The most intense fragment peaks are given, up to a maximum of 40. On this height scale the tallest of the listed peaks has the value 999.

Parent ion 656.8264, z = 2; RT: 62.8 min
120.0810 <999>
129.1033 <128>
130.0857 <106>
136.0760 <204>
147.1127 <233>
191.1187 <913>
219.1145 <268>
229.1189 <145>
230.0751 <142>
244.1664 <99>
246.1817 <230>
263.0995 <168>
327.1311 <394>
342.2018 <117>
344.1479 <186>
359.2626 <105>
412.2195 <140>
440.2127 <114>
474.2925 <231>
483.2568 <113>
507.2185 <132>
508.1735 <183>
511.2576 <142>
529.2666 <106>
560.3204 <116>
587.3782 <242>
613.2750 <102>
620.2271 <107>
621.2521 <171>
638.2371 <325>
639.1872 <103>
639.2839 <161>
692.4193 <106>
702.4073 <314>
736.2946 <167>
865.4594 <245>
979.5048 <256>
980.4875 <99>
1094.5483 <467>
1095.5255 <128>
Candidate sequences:
1) AFDNYDIDIVK	99%
Modifications: none; Chemical formula: C60H89N13O20; Intensity explained: 64%; Neutral mass: 1311.638 Da; Order taken from the database: A1-F2
Peak labels:
120.0810 <999> <Imm-F>
129.1033 <128> <y1-18>
130.0857 <106> <y1-17>
136.0760 <204> <Imm-Y>
147.1127 <233> <y1>
191.1187 <913> <a2>
219.1145 <268> <b2>
229.1189 <145> <int. DI>
230.0751 <142> <int. DN>
244.1664 <99> <n/a>
246.1817 <230> <y2>
263.0995 <168> <n/a>
327.1311 <394> <n/a>
342.2018 <117> <int. IDI>
344.1479 <186> <int. DID>
359.2626 <105> <y3>
412.2195 <140> <n/a>
440.2127 <114> <n/a>
474.2925 <231> <y4>
483.2568 <113> <n/a>
507.2185 <132> <n/a>
508.1735 <183> <n/a>
511.2576 <142> <n/a>
529.2666 <106> <n/a>
560.3204 <116> <n/a>
587.3782 <242> <y5>
613.2750 <102> <n/a>
620.2271 <107> <n/a>
621.2521 <171> <n/a>
638.2371 <325> <n/a>
639.1872 <103> <n/a>
639.2839 <161> <n/a>
692.4193 <106> <n/a>
702.4073 <314> <y6>
736.2946 <167> <n/a>
865.4594 <245> <y7>
979.5048 <256> <y8>
980.4875 <99> <n/a>
1094.5483 <467> <y9>
1095.5255 <128> <n/a>

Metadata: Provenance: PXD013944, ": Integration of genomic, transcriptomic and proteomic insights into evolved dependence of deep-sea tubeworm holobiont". Sample conditions: organism: Paraescarpia echinospica with endosymbiont; material: trophosome; setting: deep-sea cold seep. Digestion was done with trypsin. Acquisition instrument: LTQ Orbitrap.